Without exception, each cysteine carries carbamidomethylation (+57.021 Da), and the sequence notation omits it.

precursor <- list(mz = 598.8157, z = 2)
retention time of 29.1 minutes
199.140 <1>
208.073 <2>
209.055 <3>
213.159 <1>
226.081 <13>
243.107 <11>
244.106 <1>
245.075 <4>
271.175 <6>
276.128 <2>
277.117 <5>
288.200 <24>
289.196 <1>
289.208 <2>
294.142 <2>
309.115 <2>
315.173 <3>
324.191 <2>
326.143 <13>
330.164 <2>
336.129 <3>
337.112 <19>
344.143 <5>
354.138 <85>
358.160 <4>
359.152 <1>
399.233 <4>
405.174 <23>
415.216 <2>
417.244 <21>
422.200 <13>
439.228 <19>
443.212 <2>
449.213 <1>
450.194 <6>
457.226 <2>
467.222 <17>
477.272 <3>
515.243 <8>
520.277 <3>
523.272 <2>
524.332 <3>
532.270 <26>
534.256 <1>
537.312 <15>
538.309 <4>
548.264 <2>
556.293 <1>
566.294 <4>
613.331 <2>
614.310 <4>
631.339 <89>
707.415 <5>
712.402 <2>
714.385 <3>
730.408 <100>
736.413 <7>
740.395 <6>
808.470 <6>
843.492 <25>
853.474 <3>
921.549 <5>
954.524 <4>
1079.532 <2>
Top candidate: [Gln->pyro-Glu]-QNQIVVDEIR
Confidence: 0.99
Mods: cyclisation to pyroglutamate on the N-terminus | Elemental formula: C51H85N15O18 | Precursor mass error: -2.4 ppm | Share of listed intensity explained: 81% | Backbone bonds with an ion: 7 of 9 | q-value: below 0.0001 | From protein: Myeloperoxidase (Mpo, P11247) | Precursor neutral mass: 1195.617 Da | Residues the ladder does not order: Q1-N2, I9-R10
Labelled peaks:
m/z 730.408: y_6
m/z 631.339: y_5
m/z 354.138: b_3
m/z 532.270: y_4
m/z 843.492: y_7
m/z 288.200: y_2
m/z 417.244: y_3
m/z 439.228: a_4
m/z 337.112: b_3-NH3
m/z 467.222: b_4
m/z 326.143: a_3
m/z 226.081: b_2
m/z 243.107: int NQ
m/z 515.243: y_4-NH3
m/z 271.175: y_2-NH3
m/z 450.194: b_4-NH3
m/z 344.143: int VDE
m/z 954.524: y_8-NH3
m/z 399.233: y_3-H2O
m/z 614.310: y_5-NH3
m/z 566.294: b_5
m/z 245.075: int DE
m/z 358.160: int DEI
m/z 336.129: b_3-H2O
m/z 477.272: y_8-H2O 2+
m/z 209.055: b_2-NH3
m/z 208.073: b_2-H2O
m/z 457.226: int VDEI
m/z 712.402: y_6-H2O
m/z 443.212: int VVDE
m/z 613.331: y_5-H2O
m/z 213.159: int IV
m/z 449.213: b_4-H2O

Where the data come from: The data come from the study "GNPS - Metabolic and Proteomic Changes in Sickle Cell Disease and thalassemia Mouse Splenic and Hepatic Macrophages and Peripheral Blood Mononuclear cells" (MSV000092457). organism=Mus musculus. Recorded for this sample: material: spleen macrophages; health: beta-thalassemia; genotype: Hbbth3/+ (heterozygous beta1/beta2 globin deletion). Digestion protease: trypsin. The mass spectrometer used for acquisition was timsTOF Pro 2.